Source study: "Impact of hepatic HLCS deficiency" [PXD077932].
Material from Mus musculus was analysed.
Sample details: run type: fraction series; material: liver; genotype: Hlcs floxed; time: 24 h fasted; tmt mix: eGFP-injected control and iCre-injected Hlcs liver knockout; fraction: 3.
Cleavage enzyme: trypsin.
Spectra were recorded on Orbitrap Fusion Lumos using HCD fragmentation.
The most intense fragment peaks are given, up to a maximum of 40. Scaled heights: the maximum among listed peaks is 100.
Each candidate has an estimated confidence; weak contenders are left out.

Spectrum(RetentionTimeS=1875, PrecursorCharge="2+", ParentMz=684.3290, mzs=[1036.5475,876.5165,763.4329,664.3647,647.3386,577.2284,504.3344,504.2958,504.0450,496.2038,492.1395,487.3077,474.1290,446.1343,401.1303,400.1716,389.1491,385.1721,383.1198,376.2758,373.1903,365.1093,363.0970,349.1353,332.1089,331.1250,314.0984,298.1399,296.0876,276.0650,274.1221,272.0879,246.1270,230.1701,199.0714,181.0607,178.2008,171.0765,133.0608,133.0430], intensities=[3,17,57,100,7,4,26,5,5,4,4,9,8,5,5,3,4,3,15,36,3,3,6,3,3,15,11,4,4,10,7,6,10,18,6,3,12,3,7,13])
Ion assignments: 376.2758 is y1 | 504.3344 is y2 | 664.3647 is y3 | 763.4329 is y4 | 876.5165 is y5 | 1036.5475 is y6 | 332.1089 is b3 | 492.1395 is b4 | 487.3077 is y2-NH3 | 647.3386 is y3-NH3 | 199.0714 is b2-H2O | 314.0984 is b3-H2O | 474.1290 is b4-H2O | 246.1270 is C[Carbamidomethyl]L-CO internal | 274.1221 is C[Carbamidomethyl]L internal | 276.0650 is DC[Carbamidomethyl] internal | 363.0970 is SDC[Carbamidomethyl] internal | 373.1903 is C[Carbamidomethyl]LV internal | 389.1491 is DC[Carbamidomethyl]L internal | 133.0430 is imm C(cam) | 230.1701 is tag ion
Best match: ESDC[Carbamidomethyl]LVC[Carbamidomethyl]QK[TMT6plex]
Certainty: 99%
Runners-up: -
Modifications: carbamidomethylation on C4, carbamidomethylation on C7 and a TMT 6/10/11-plex tag on K9
Monoisotopic mass: 1366.6424 Da
Intensity explained: 76%
Bond coverage: 6 of 8
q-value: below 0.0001
Protein match: Epidermal growth factor receptor (Egfr, Q01279)